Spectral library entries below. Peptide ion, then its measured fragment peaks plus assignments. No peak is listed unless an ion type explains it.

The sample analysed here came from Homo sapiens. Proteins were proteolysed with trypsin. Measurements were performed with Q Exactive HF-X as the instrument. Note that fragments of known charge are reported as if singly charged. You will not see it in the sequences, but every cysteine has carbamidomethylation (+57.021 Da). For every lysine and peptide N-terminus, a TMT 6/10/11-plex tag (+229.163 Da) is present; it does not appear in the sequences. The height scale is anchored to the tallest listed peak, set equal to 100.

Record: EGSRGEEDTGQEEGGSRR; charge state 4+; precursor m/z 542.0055
101.071	1	Q immonium
102.055	5	E immonium
112.087	2	R-NH3 immonium
175.119	6	y(1)
229.628	1	y(4)-NH3²⁺
230.171	1	tag ion
322.168	1	y(6)-H2O²⁺
330.188	1	b(4)²⁺
395.695	1	y(7)²⁺
488.235	2	y(9)²⁺
515.270	4	y(5)-NH3
532.297	11	y(5)
586.771	2	b(9)-H2O²⁺
595.781	3	b(9)²⁺
644.314	2	y(6)-NH3
661.339	6	y(6)
699.365	1	b(5)-NH3
773.356	1	y(7)-NH3
1076.511	12	y(10)
1089.505	16	b(8)
1191.546	3	y(11)
1247.574	8	b(10)
1320.584	2	y(12)
1347.636	3	a(11)
1375.633	9	b(11)
1476.682	4	a(12)
1504.677	6	b(12)
1506.648	2	y(14)
2165.008	100	p
Confidence in the match: almost certain